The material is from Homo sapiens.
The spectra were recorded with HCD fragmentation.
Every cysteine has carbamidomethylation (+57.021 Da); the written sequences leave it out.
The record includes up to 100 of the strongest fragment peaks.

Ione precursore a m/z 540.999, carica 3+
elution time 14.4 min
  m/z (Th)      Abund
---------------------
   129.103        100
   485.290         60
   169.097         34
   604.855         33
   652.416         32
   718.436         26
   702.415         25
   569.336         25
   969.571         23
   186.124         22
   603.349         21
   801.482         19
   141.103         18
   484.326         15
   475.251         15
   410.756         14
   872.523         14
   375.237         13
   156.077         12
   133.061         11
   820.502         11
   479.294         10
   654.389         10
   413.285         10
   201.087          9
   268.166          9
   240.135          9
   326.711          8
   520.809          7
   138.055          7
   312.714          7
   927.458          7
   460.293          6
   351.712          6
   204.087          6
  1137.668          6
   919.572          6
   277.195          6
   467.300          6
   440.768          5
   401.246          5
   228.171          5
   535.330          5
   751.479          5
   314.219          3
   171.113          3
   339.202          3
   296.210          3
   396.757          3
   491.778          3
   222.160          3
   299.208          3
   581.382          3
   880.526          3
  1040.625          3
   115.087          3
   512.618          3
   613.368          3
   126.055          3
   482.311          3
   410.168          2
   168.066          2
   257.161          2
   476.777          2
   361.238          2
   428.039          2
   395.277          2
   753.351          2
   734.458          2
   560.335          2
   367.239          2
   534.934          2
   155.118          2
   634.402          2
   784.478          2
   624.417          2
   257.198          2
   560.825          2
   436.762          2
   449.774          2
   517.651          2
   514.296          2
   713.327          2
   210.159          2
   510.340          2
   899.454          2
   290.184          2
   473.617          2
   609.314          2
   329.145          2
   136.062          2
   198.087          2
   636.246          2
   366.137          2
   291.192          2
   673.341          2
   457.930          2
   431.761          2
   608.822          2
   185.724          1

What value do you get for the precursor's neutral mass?
1619.975 Da, i.e. (m/z − 1.00728) × 3.

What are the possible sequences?
GKKVAPAPAVVKKQEA
Probability correct: 99%

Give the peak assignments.
169.097 b_2-NH3, 171.113 int VA, 186.124 b_2, 201.087 y_2-H2O, 228.171 int KV, 240.135 int APA, 257.161 int KQ, 257.198 int KK, 268.166 int VAP, 291.192 b_6++, 296.210 b_3-H2O, 299.208 int KVA, 314.219 b_3, 326.711 b_7++, 329.145 y_3-H2O, 339.202 int VAPA, 351.712 y_6++, 375.237 b_8++, 395.277 b_4-H2O, 401.246 y_7++, 410.756 b_9++, 413.285 b_4, 436.762 y_8++, 460.293 b_10++, 467.300 b_5-NH3, 475.251 y_4, 476.777 y_9-NH3++, 479.294 y_14+++, 484.326 b_5, 485.290 y_9++, 514.296 int KKQE, 520.809 y_10++, 560.335 y_11-H2O++, 560.825 y_11-NH3++, 569.336 y_11++, 581.382 b_6, 603.349 y_5, 604.855 y_12++, 624.417 a_7, 634.402 b_7-H2O, 652.416 b_7, 654.389 y_13++, 702.415 y_6, 718.436 y_14++, 801.482 y_7, 820.502 b_9, 872.523 y_8, 919.572 b_10, 969.571 y_9, 1137.668 y_11